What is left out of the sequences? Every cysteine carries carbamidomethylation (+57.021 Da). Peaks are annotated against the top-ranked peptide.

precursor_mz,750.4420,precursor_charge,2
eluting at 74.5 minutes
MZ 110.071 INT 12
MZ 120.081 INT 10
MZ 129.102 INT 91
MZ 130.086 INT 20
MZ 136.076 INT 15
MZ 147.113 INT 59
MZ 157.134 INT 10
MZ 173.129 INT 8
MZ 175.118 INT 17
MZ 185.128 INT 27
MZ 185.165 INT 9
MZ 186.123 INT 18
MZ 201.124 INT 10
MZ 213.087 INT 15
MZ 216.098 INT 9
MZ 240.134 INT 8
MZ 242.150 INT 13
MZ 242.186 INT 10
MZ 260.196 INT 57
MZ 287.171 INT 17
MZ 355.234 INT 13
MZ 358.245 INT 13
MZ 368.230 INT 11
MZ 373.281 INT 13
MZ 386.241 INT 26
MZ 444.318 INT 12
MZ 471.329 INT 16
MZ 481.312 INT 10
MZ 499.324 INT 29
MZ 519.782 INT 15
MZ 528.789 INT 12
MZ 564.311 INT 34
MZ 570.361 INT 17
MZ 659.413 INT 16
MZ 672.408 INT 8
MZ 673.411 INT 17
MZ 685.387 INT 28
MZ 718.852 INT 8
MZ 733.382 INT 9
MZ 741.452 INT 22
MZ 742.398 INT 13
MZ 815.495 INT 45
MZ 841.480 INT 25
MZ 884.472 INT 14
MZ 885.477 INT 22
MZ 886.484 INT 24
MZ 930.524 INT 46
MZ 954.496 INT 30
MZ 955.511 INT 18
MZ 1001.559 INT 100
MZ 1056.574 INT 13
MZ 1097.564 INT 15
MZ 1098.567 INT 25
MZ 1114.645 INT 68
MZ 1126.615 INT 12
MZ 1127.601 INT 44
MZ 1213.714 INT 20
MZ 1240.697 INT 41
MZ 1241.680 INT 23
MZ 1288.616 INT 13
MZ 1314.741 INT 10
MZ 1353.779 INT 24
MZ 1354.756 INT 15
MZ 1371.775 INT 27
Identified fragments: 147.113 -> y1 +K, 260.196 -> y2 +L, 373.281 -> y3 +L, 444.318 -> y4 +A, 659.413 -> y6 +SQ, 815.495 -> y8 +GV, 930.524 -> y9 +D, 1001.559 -> y10 +A, 1114.645 -> y11 +I, 1213.714 -> y12 +V, 1314.741 -> y13 +T, 1371.775 -> y14 +G, 186.123 -> b2 +KG, 287.171 -> b3 +T, 386.241 -> b4 +V, 499.324 -> b5 +I, 570.361 -> b6 +A, 685.387 -> b7 +D, 742.398 -> b8 +G, 841.480 -> b9 +V, 1056.574 -> b11 +SQ, 528.789 -> b11²⁺, 1127.601 -> b12 +A, 564.311 -> b12²⁺, 1240.697 -> b13 +L, 1353.779 -> b14 +L, 129.102 -> y1-H2O, 130.086 -> y1-NH3, 242.186 -> y2-H2O, 1354.756 -> y14-NH3, 368.230 -> b4-H2O, 481.312 -> b5-H2O, 519.782 -> b11-H2O²⁺, 358.245 -> a4, 471.329 -> a5, 157.134 -> IA-CO internal, 173.129 -> TV-CO internal, 185.128 -> IA internal, 201.124 -> TV internal, 216.098 -> SQ internal
Candidate: KGTVIADGVSQALLK (secure)
Calculated mass: 1498.8719 Da; Explained intensity: 74%; Cleavages seen: 13 of 14; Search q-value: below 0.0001; Measured neutral mass: 1498.869 Da

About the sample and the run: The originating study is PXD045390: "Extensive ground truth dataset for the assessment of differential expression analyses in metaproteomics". The protease used was trypsin. Spectra were recorded on Orbitrap Exploris 480 using HCD fragmentation.